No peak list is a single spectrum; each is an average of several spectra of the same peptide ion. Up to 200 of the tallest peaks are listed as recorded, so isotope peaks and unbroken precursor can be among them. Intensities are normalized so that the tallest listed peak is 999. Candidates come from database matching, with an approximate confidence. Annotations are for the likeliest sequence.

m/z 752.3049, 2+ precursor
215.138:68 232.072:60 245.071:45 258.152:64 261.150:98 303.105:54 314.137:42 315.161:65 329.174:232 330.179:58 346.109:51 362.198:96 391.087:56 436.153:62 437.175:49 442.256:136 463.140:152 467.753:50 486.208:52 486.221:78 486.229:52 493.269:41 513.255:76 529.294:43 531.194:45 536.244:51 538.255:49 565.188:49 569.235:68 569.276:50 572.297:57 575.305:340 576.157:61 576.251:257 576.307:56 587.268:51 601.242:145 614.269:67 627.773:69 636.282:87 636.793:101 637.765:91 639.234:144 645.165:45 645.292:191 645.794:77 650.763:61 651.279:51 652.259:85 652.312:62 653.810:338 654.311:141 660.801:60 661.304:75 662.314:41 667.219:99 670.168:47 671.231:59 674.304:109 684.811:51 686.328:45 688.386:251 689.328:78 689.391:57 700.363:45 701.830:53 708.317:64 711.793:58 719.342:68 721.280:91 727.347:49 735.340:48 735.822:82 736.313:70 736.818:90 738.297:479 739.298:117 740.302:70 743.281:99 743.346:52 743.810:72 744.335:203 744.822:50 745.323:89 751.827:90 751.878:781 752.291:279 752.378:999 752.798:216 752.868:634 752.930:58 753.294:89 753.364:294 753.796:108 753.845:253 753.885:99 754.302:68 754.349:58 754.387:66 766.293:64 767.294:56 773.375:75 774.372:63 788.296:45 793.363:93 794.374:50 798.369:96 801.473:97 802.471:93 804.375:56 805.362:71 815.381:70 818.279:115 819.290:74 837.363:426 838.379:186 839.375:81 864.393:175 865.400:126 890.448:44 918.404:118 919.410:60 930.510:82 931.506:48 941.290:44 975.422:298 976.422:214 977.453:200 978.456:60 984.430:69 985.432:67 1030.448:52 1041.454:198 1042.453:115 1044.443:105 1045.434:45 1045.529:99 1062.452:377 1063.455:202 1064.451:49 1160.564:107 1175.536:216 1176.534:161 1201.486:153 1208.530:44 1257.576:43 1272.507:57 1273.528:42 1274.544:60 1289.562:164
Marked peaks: 232.072 b2, 258.152 y2-64, 303.105 b3, 436.153 int. AC(+57.02)GF, 437.175 y3, 463.140 b4, 536.244 y4, 587.268 y5-64, 601.242 y10^2, 639.234 a6, 651.279 y5, 667.219 b6, 674.304 y6-64, 721.280 y6-17, 738.297 y6, 739.298 y6 isotope, 740.302 y6 2nd isotope, 743.281 precursor-18^2, 752.291 precursor^2, 752.798 precursor^2 isotope, 753.294 precursor^2 2nd isotope, 753.796 precursor^2 3rd isotope, 766.293 b7, 767.294 b7 isotope, 773.375 y7-64, 774.372 y7-64 isotope, 837.363 y7, 838.379 y7 isotope, 839.375 y7 2nd isotope, 977.453 y9-64, 978.456 y9-64 isotope, 984.430 y8, 985.432 y8 isotope, 1041.454 y9, 1042.453 y9 isotope, 1201.486 y10, 1208.530 y11-64, 1272.507 y11, 1273.528 y11 isotope, 1274.544 y11 2nd isotope
Call: C(+57.02)AAC(+57.02)GFVSDVDM(+15.99)R, probability 0.99
PTMs: carbamidomethylation on C1, carbamidomethylation on C4 and oxidation on M12
Formula: C59H94N18O22S3
Calculated monoisotopic mass: 1502.5952 Da
Intensity explained: 27%
Backbone bonds with an ion: 9 of 12

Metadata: Material from Zea mays was analysed. Fragmentation method: CID.